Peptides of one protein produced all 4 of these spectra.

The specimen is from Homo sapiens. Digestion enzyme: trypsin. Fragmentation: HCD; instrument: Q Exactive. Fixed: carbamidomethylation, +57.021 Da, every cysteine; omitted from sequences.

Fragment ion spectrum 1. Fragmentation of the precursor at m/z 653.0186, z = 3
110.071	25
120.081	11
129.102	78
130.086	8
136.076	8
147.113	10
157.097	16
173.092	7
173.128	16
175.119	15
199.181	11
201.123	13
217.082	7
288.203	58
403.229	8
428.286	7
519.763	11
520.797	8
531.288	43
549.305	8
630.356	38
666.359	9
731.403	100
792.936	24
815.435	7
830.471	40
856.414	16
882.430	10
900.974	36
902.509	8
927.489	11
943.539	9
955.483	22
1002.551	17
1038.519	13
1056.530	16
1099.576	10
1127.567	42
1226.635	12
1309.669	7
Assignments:
175.119	y1
288.203	y2
403.229	y3
531.288	y4
630.356	y5
731.403	y6
830.471	y7
1002.551	y9
666.359	y12^2+
792.936	y14^2+
900.974	y16^2+
157.097	b2
856.414	b8
955.483	b9
1056.530	b10
1127.567	b11
1226.635	b12
1038.519	b10-H2O
519.763	b10-H2O^2+
1309.669	b13-H2O
129.102	a2
927.489	a9
1099.576	a11
173.092	internal-TA
173.128	internal-TV-CO
201.123	internal-TV
217.082	internal-SE
Possible sequences:
#1 GVSEPRETVTAVTVQDLR (0.99)

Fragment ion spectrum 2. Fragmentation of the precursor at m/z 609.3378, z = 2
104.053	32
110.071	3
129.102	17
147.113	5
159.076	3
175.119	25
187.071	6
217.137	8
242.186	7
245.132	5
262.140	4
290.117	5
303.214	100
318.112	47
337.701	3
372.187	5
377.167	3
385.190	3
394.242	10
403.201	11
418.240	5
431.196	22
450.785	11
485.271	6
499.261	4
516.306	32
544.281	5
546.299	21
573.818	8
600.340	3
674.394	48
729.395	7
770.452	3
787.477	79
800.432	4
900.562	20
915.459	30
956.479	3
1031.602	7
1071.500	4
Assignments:
175.119	y1
303.214	y2
418.240	y3
546.299	y4
674.394	y5
337.701	y5^2+
787.477	y6
394.242	y6^2+
900.562	y7
450.785	y7^2+
1031.602	y8
516.306	y8^2+
573.818	y9^2+
187.071	b2
318.112	b3
431.196	b4
544.281	b5
800.432	b7
915.459	b8
770.452	y6-NH3
159.076	a2
290.117	a3
403.201	a4
217.137	internal-MI-CO
242.186	internal-LK
245.132	internal-MI
372.187	internal-KQD
485.271	internal-LKQD
104.053	imm. M
Possible sequences:
#1 ADMILKQDKR (0.99)

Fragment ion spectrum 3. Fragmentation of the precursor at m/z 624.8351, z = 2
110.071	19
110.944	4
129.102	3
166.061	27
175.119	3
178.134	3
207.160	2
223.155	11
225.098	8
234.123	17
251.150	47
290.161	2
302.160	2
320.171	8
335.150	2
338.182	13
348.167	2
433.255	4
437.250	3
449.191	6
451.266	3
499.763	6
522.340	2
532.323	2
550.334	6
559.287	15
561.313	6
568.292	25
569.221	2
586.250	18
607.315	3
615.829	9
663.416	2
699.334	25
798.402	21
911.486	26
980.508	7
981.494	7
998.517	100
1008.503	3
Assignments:
175.119	y1
335.150	y2
449.191	y3
586.250	y4
699.334	y5
798.402	y6
911.486	y7
998.517	y8
499.763	y8^2+
568.292	y9^2+
251.150	b2
338.182	b3
451.266	b4
550.334	b5
663.416	b6
569.221	y4-NH3
980.508	y8-H2O
981.494	y8-NH3
559.287	y9-H2O^2+
320.171	b3-H2O
433.255	b4-H2O
532.323	b5-H2O
223.155	a2
522.340	a5
615.829	parent-H2O^2+
225.098	internal-HS
437.250	internal-HSLV
110.071	imm. H
Possible sequences:
#1 IHSLVLHNCR (0.99)

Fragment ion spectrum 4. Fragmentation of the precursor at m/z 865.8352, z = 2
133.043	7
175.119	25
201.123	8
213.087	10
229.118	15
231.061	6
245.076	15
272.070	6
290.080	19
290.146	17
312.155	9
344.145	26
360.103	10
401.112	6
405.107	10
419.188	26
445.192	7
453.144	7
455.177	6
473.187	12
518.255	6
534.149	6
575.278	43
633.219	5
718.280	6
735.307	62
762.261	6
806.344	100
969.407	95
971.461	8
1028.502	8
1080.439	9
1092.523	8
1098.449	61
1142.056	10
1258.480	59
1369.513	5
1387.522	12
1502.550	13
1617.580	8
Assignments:
175.119	y1
290.146	y2
419.188	y3
518.255	y4
575.278	y5
735.307	y6
806.344	y7
969.407	y8
1098.449	y9
1258.480	y10
1387.522	y11
1502.550	y12
1617.580	y13
229.118	b2
344.145	b3
473.187	b4
633.219	b5
762.261	b6
718.280	y6-NH3
1080.439	y9-H2O
1369.513	y11-H2O
455.177	b4-H2O
201.123	a2
445.192	a4
231.061	internal-DD
245.076	internal-DE
272.070	internal-EC-H2O
290.080	internal-EC
360.103	internal-DDE
405.107	internal-DEC
453.144	internal-CEY
534.149	internal-DECE
133.043	imm. C(cam)
Possible sequences:
#1 LDDECEYACGVEDR (0.99)

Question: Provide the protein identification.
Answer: Titin (TTN, Q8WZ42).